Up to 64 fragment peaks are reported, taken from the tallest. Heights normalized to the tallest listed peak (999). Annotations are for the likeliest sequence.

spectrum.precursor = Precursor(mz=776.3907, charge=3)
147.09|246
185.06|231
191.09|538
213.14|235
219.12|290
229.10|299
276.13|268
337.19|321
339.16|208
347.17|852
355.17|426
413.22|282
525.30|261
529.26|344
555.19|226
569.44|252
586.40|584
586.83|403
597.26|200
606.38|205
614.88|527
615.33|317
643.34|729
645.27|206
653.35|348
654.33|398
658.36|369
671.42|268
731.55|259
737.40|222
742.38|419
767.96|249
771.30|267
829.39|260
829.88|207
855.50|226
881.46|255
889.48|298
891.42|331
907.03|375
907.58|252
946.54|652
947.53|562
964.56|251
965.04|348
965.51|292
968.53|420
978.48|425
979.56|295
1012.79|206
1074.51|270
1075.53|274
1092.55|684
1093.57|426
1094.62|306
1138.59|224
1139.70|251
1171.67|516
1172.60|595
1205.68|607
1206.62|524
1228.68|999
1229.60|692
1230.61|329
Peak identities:
147.09,y1
276.13,y2
413.22,y3
643.34,y5
742.38,y6
889.48,y7
946.54,y8
1074.51,y9
1171.67,y10
1228.68,y11
614.88,y11++
829.39,y15++
907.03,y17++
964.56,y18++
525.30,y4-NH3
653.35,b7-H2O
654.33,b7-NH3
881.46,b9-H2O
968.53,b10-H2O
1138.59,b12-H2O
586.40,y10++ or y16+++
671.42,b7 or y12++
1229.60,y11 13C
Call: QGTIDGVIDSLGPQGFVTEHEK
Confidence in the match: secure, 99%
Precursor error: +2.6 ppm
Share of listed intensity explained: 40%
Bond coverage: 13 of 21
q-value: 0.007
Protein match: Oxidoreductase FAD/NAD(P)-binding domain protein (Nmar_0267, A9A335)
Organism: Nitrosopumilus maritimus
Neutral mass: 2326.150 Da
Residues the ladder does not order: Q1-I4, G6-V7, I8-L11, T18-E19

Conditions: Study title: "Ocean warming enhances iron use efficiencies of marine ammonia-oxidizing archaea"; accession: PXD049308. organism=Nitrosopumilus maritimus SCM1. Experimental condition: strain: SCM1; material: whole cells; medium: trace metal clean medium with 1 mM ammonia. The sample was digested using trypsin. Data acquired on Orbitrap Fusion. MS2 resolution: low (0.5 m/z tolerance).